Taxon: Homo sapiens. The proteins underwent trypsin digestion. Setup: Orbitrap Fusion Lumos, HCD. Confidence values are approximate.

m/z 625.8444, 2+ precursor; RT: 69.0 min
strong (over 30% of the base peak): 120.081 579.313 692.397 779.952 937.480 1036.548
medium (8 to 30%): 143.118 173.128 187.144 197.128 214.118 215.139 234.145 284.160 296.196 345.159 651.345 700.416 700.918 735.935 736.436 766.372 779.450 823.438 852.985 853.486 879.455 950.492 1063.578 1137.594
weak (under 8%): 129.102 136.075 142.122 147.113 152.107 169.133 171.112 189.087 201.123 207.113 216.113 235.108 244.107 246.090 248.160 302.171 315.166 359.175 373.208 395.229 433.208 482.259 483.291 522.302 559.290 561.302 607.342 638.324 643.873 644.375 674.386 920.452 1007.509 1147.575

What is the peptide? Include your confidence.
1. LTVNMLPSFTK | high

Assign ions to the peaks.
120.081 (imm. F), 129.102 (y1-H2O), 147.113 (y1), 173.128 (internal-TV-CO), 187.144 (a2), 197.128 (b2-H2O), 201.123 (internal-TV), 207.113 (internal-SF-CO), 214.118 (internal-VN), 215.139 (b2), 235.108 (internal-SF), 246.090 (internal-NM), 248.160 (y2), 296.196 (b3-H2O), 315.166 (internal-TVN), 345.159 (internal-VNM), 359.175 (internal-NML), 395.229 (y3), 433.208 (internal-PSFT), 482.259 (y4), 559.290 (b5), 561.302 (y5-H2O), 579.313 (y5), 674.386 (y6-H2O), 692.397 (y6), 823.438 (y7), 920.452 (y8-NH3), 937.480 (y8), 1036.548 (y9), 1137.594 (y10)

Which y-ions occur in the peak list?
y1, y2, y3, y4, y5, y6, y7, y8, y9 and y10.

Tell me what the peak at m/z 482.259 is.
Assignment for m/z 482.259: y4, i.e. the last 4 residues (SFTK), charge 1+.

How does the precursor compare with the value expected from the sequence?
The calculated m/z comes out at 625.8443, for an error of +0.2 ppm.